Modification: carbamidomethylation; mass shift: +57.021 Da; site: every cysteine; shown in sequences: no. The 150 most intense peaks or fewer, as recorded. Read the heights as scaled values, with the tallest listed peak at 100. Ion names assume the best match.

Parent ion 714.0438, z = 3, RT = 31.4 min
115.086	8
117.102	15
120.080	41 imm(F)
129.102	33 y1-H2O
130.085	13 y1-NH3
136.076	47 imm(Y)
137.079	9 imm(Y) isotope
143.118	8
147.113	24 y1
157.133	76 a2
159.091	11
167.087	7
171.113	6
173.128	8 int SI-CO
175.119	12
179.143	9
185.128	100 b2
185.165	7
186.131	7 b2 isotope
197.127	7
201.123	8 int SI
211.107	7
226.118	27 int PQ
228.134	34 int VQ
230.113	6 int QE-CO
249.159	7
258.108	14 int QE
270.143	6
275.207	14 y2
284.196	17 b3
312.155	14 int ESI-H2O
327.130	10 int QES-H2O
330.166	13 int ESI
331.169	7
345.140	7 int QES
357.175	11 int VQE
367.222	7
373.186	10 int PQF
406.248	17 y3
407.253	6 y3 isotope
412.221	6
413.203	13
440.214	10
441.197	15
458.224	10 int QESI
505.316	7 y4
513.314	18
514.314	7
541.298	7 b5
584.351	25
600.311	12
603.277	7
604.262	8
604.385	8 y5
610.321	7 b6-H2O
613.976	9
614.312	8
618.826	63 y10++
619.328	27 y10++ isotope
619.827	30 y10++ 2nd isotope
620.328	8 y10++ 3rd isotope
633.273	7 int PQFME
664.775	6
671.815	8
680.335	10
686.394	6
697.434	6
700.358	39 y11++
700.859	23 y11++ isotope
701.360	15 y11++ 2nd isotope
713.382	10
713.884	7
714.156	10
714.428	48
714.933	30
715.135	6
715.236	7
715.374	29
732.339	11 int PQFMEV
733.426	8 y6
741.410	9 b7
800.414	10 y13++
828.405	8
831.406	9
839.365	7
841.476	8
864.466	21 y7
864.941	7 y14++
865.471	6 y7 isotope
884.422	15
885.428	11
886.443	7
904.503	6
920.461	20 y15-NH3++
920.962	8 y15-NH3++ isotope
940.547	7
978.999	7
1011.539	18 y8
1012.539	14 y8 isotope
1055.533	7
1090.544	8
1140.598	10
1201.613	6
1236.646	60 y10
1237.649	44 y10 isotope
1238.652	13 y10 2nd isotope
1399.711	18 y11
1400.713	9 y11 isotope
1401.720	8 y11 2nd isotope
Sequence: ALVQESIYPQFMEVVMKK
Probability correct: 99%
Molecular formula: C98H158N22O27S2
Precursor error: -0.6 ppm
Matched intensity: 66%
Backbone bonds with an ion: 14 of 17
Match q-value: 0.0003
Order taken from the database: A1-L2, S6-I7, P9-Q10

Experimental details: The sample: material: biological traces on historical clothing; extract: SDS-PAGE single band, trypsin digest. The proteins underwent trypsin digestion. MS/MS acquired on Orbitrap Astral.